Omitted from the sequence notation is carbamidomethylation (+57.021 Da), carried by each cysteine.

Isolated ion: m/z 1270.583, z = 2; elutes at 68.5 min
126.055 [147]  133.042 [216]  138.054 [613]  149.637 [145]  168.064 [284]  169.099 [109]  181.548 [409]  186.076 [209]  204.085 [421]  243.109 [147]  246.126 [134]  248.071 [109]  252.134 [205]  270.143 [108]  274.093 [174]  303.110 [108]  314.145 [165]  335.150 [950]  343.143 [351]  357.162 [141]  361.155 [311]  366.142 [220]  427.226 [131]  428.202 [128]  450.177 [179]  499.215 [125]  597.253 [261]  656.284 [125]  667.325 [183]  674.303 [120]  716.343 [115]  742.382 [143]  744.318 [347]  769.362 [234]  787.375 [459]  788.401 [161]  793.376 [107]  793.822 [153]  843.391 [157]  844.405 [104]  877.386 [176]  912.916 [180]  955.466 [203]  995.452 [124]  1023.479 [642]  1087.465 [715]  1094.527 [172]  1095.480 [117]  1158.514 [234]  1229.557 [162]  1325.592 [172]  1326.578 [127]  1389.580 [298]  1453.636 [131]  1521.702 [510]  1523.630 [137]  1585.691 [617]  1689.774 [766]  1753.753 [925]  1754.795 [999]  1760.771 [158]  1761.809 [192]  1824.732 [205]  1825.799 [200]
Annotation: y2 335.150 | y3 450.177 | y4 597.253 | y5 744.318 | y6 843.391 | y8 1087.465 | y9 1158.514 | y10 1229.557 | y11 1389.580 | y13 1585.691 | y15 1753.753 | y15²⁺ 877.386 | y16²⁺ 912.916 | b3 361.155 | b7 716.343 | b8 787.375 | b10 955.466 | y8-CH4SO 1023.479 | y13-CH4SO 1521.702 | b3-H2O 343.143 | b8-H2O 769.362 | int. GGQ 243.109 | int. SC 248.071 | int. CAA 303.110 | int. GGQA 314.145 | int. PVC 357.162 | immonium C(cam) 133.042
Peptide: LSCIGGQAPAPVCAAPM[Oxidation]VFFDCR
Posterior probability: 99%
Modifications: oxidation on M17; Calculated mass: 2539.1480 Da; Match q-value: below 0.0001; Source protein: Mucin-5AC (MUC5AC, P98088); Protein positions: 790-812; Observed mass: 2539.151 Da; Order not fixed by the main ion series: L1-C3, I4-Q7, P9-A10, P11-V12, P16-M17, C22-R23

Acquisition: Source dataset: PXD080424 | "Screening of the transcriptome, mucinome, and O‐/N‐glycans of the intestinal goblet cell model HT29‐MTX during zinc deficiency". The sample originates from Homo sapiens. Enzyme used for proteolysis: trypsin. Data were collected with HCD fragmentation on Orbitrap Eclipse.